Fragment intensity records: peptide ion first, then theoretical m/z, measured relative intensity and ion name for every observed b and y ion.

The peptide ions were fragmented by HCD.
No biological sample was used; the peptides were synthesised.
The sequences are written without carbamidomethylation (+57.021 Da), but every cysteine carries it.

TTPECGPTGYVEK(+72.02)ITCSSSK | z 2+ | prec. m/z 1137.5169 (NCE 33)
147.113:6016 y1
234.145:4211 y2
321.177:6265 y3
408.209:10000 y4
843.406:2852 y15(2+)
1430.683:5581 y12
1685.805:9312 y15

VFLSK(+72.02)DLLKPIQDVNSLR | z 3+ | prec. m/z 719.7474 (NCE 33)
175.119:1125 y1
247.144:4524 b2
360.228:456 b3
375.235:298 y3
489.278:574 y4
521.288:458 y9(2+)
585.336:1233 y10(2+)
588.346:1691 y5
698.420:373 y12(2+)
703.373:971 y6
755.933:1129 y13(2+)
831.432:1366 y7
855.991:881 y14(2+)
899.507:3635 y15(2+)
944.516:394 y8
956.049:2245 y16(2+)
1029.583:597 y17(2+)
1041.569:10000 y9
1169.664:1891 y10
1282.748:940 y11
1510.859:507 y13

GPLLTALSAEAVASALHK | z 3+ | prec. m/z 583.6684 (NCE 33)
147.113:2678 y1
155.081:10000 b2
268.166:9414 b3
284.172:3384 y2
381.250:1908 b4
397.256:1002 y3
468.293:1837 y4
542.293:1050 y11(2+)
555.325:4336 y5
598.835:618 y12(2+)
626.362:9946 y6
684.878:779 y14(2+)
725.430:4343 y7
796.468:4851 y8
925.510:3152 y9
953.530:856 b10
996.547:3193 y10
1024.567:1091 b11
1083.579:6631 y11
1196.663:1520 y12

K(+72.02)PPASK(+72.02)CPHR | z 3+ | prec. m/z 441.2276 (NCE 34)
149.592:10000 b2(2+)
175.119:3691 y1
298.176:927 b2
312.178:555 y2
409.231:3525 y3
913.445:3943 b7

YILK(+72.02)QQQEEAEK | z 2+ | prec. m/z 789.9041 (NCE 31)
147.113:2048 y1
276.155:1973 y2
277.155:10000 b2
347.193:1946 y3
390.239:1742 b3
476.235:1377 y4
487.769:72 b7(2+)
595.288:1650 y9(2+)
605.278:2017 y5
651.830:1616 y10(2+)
652.330:741 b10(2+)
708.372:208 y11(2+)
718.413:133 b5
733.336:2017 y6
846.472:77 b6
861.395:2769 y7
989.453:5576 y8
1103.573:279 b8
1189.570:4785 y9
1232.616:39 b9
1302.654:5083 y10
1303.653:2554 b10
1415.738:316 y11
1432.695:71 b11

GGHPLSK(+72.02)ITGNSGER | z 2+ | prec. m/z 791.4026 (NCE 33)
175.119:788 y1
252.109:7119 b3
349.162:699 b4
361.183:255 y3
448.215:291 y4
462.246:793 b5
549.278:453 b6
619.279:925 y6
665.852:1948 y12(2+)
720.327:2072 y7
734.381:403 y13(2+)
749.394:294 b7
833.411:2142 y8
862.478:260 b8
1033.527:1150 y9
1120.559:3042 y10
1233.643:1821 y11
1330.696:10000 y12

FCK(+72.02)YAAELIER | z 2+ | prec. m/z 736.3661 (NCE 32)
175.119:5254 y1
304.162:1488 y2
528.247:338 b8(2+)
530.330:1346 y4
582.817:280 y9(2+)
584.789:112 b9(2+)
659.372:1152 y5
730.409:2668 y6
801.446:6851 y7
964.510:10000 y8
1055.487:111 b8
1164.626:6235 y9

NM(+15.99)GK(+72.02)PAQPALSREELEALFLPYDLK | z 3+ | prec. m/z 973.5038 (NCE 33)
147.113:3081 y1
260.197:4326 y2
262.086:6069 b2
319.107:2407 b3
375.224:993 y3
519.223:2966 b4
635.340:10000 y5
748.424:1764 y6
895.492:1450 y7
1008.576:486 y8
1052.570:3511 y18(2+)
1096.546:531 b10
1116.599:588 y19(2+)
1200.644:7451 y21(2+)
1300.702:424 y22(2+)
1329.213:504 y23(2+)

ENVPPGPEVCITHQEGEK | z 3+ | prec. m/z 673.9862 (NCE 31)
147.113:1215 y1
244.093:6855 b2
276.155:114 y2
333.177:744 y3
343.161:1395 b3
364.172:362 y6(2+)
414.696:227 y7(2+)
440.214:175 b4
462.219:801 y4
551.253:71 y9(2+)
590.278:434 y5
600.788:47 y10(2+)
691.341:188 b7
713.835:533 y12(2+)
727.337:656 y6
742.346:800 y13(2+)
790.872:3606 y14(2+)
820.384:103 b8
828.385:474 y7
839.399:10000 y15(2+)
941.469:341 y8
1101.499:423 y9
1200.568:152 y10
1329.610:66 y11
1483.685:37 y13
1580.737:207 y14

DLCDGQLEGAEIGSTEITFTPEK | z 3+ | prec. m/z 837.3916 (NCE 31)
147.113:8174 y1
187.108:550 y3(2+)
229.118:2712 b2
276.155:1372 y2
373.208:10000 y3
389.149:2101 b3
418.232:103 y7(2+)
474.256:3196 y4
504.176:1265 b4
561.197:311 b5
621.324:3792 y5
689.256:1215 b6
722.372:4917 y6
802.340:1372 b7
835.456:3018 y7
911.459:157 y17(2+)
931.383:1506 b8
964.499:2020 y8
1059.441:1836 b10
1061.513:134 y20(2+)
1065.546:1881 y9
1152.578:1730 y10
1188.484:1511 b11
1209.600:4641 y11
1322.684:793 y12
1358.589:246 b13
1451.726:362 y13
1708.828:362 y16

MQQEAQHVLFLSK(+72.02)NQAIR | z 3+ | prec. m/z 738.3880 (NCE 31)
175.119:8672 y1
260.106:4917 b2
288.203:2102 y2
359.240:1832 y3
388.165:1415 b3
401.233:1047 y6(2+)
427.185:3174 b7(2+)
476.719:877 b8(2+)
487.299:2537 y4
501.291:264 y8(2+)
517.208:434 b4
533.261:853 b9(2+)
574.825:280 y9(2+)
601.342:6514 y5
716.303:1182 b6
749.430:587 y12(2+)
801.458:3669 y6
848.978:737 y14(2+)
853.362:378 b7
888.490:10000 y7
913.500:763 y15(2+)
952.431:1122 b8
977.529:1030 y16(2+)
1001.574:5010 y8
1020.023:247 b17(2+)
1065.515:563 b9
1148.642:5137 y9
1212.583:1682 b10
1261.726:4922 y10
1325.667:516 b11
1360.795:1119 y11
1497.854:886 y12

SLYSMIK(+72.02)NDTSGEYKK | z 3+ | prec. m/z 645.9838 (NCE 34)
147.113:10000 y1
201.123:9458 b2
275.208:1321 y2
364.187:1392 b3
438.271:1970 y3
621.304:1293 y10(2+)
677.846:1588 y11(2+)
711.367:2129 y6
743.366:1831 y12(2+)
812.415:4236 y7
868.414:1493 y14(2+)
927.442:2683 y8
1041.485:5645 y9
1241.601:6470 y10
1354.685:1493 y11

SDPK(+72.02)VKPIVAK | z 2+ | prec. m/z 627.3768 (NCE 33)
147.113:1578 y1
203.066:471 b2
218.150:1443 y2
317.218:463 y3
477.821:306 y8(2+)
500.235:562 b4
526.347:10000 y9(2+)
527.355:1252 y5
583.861:130 y10(2+)
599.304:305 b5
655.450:1175 y6
754.519:1409 y7
937.535:104 b8
954.635:496 y8
1051.687:905 y9
1107.641:92 b10